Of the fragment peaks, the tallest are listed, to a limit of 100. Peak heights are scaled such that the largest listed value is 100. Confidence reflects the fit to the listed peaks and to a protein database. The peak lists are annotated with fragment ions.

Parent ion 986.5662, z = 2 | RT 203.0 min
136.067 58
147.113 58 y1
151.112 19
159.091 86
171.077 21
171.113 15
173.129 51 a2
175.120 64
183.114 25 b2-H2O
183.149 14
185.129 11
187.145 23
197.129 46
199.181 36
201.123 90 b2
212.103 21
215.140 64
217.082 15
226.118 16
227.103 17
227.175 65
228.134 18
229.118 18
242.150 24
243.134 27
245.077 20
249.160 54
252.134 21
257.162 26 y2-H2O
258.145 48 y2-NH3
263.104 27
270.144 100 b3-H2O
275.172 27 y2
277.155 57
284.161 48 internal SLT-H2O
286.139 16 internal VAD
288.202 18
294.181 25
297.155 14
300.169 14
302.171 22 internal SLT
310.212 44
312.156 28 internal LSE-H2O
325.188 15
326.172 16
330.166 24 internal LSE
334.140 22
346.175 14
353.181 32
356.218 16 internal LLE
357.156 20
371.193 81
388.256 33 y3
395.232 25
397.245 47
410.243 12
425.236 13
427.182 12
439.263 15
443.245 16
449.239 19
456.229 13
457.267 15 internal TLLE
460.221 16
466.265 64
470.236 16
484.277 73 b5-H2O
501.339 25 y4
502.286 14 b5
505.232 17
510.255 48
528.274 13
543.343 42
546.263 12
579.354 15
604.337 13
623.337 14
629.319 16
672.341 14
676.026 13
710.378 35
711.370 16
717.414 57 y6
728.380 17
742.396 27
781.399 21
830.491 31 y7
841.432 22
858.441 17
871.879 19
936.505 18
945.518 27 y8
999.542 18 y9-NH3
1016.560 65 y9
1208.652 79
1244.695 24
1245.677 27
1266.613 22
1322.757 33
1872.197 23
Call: ISSLTLLEVADLSELLQK 99%
Theoretical neutral mass: 1971.1140 Da
Mass error: +2.0 ppm
Bond coverage: 10 of 17
Stretches of unproven order: I1-S2, S3-T5, L6-V9, S13-E14
Looks chimeric with: LYSTWIGGSILASLDTFK [z=2] - b2 277.155; y2 294.181; y3 395.232; y4 510.255; y5 623.337; y12 1208.652

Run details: The material is from Schistosoma mansoni. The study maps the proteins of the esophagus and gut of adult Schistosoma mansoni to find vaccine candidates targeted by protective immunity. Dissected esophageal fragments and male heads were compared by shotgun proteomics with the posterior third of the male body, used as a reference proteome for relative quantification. Recorded for this sample: material: male head; time: adult, 45 days after mouse infection; sex: male. Enzyme used for proteolysis: trypsin.